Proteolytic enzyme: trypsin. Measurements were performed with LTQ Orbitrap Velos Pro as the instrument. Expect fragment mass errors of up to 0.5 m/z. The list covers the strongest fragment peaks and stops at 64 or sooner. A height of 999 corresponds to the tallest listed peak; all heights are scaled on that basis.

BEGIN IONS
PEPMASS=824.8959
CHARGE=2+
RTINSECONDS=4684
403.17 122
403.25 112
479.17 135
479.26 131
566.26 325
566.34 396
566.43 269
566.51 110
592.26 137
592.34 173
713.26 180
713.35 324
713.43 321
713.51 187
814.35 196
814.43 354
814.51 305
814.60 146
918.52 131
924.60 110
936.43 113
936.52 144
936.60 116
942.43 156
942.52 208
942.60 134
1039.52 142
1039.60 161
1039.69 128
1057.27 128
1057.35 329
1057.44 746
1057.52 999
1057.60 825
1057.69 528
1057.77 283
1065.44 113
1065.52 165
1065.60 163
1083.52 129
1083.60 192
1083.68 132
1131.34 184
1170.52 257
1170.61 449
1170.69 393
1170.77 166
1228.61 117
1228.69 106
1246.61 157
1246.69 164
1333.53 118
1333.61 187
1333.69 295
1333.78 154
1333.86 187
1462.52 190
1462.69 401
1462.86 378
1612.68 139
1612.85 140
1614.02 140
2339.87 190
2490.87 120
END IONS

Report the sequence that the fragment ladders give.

For precursor m/z 824.8959 and charge 2+: neutral mass 1647.777 Da.

y ladder as read from the C-terminus, with water plus a proton (19.018) as the base:
y? 403.17: +384.15 = residues left unassigned
y? 566.34: +163.17 = Y
y? 713.35: +147.01 = F
y? 814.43: +101.08 = T
y? 942.52: +128.09 = K/Q
y? 1057.52: +115.00 = D
y? 1170.61: +113.09 = L/I
y? 1333.69: +163.08 = Y
y? 1462.69: +129.00 = E
End of the y ladder to MH+: 186.09 = a gap that may be W, or A + D, or E + G, or S + V (this step gives no order)

b series read N-terminus first; origin at a proton (1.007):
b? 479.17: +478.16 = residues left unassigned
b? 592.34: +113.17 = L/I
b? 936.52: +344.18 = residues left unassigned
b? 1083.60: +147.08 = F
b? 1246.69: +163.09 = Y
From the final b ion to the whole peptide (MH+ minus water): 384.08 = residues left unassigned

Putting the steps together: [186.09]EYLD(K/Q)TFY[384.15]. This is not a full sequence. Read L as L or I.

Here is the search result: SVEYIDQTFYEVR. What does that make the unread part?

SV accounts for the 186.09 gap (calc. 186.100).
EVR accounts for the 384.15 gap (calc. 384.212).
Total: 1647.778 Da calculated, 1647.777 Da from the precursor.

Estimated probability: 99%
Fragment annotation:
* 403.17 = y(3)
* 566.34 = y(4)
* 713.35 = y(5)
* 814.43 = y(6)
* 942.52 = y(7)
* 1057.52 = y(8)
* 1170.61 = y(9)
* 1333.69 = y(10)
* 1462.69 = y(11)
* 479.17 = b(4)
* 592.34 = b(5)
* 936.52 = b(8)
* 1083.60 = b(9)
* 1246.69 = b(10)
* 924.60 = y(7)-H2O
* 1039.60 = y(8)-H2O
* 918.52 = b(8)-H2O
* 1065.52 = b(9)-H2O
* 1228.61 = b(10)-H2O